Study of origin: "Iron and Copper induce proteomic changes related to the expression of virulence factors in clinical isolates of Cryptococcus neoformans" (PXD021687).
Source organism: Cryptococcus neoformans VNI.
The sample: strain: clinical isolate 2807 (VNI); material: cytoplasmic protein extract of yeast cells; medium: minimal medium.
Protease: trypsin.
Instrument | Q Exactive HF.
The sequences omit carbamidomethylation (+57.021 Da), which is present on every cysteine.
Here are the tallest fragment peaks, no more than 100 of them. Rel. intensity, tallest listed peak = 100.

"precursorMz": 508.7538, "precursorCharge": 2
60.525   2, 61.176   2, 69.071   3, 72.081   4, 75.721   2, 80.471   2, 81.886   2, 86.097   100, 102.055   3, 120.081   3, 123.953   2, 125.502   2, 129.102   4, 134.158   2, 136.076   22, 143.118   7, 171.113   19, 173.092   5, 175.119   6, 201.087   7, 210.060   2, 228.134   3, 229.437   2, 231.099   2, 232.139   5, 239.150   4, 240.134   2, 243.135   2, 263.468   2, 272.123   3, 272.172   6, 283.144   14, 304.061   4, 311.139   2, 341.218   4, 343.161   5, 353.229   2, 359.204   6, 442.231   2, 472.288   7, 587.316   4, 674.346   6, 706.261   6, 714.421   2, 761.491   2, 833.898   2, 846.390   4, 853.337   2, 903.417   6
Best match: IGGDSDLSPR
Conf.: 99%
Also possible: n/a
PTMs: none
Calculated mass: 1015.4934 Da
Mass error: -0.4 ppm
Intensity explained: 57%
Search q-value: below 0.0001
Protein match: fructose-2,6-bisphosphate 2-phosphatase (CNAG_04221, J9VRT2)
Position in protein: 408-417
Taxon: Cryptococcus neoformans
Measured neutral mass: 1015.493 Da
Residues the ladder does not order: none
Labelled peaks:
ion	m/z
imm L/I	86.097
a2	143.118
b2	171.113
y1	175.119
b3	228.134
y2	272.172
b4	343.161
y3	359.204
y4	472.288
y5	587.316
y6	674.346
y8	846.390
y9	903.417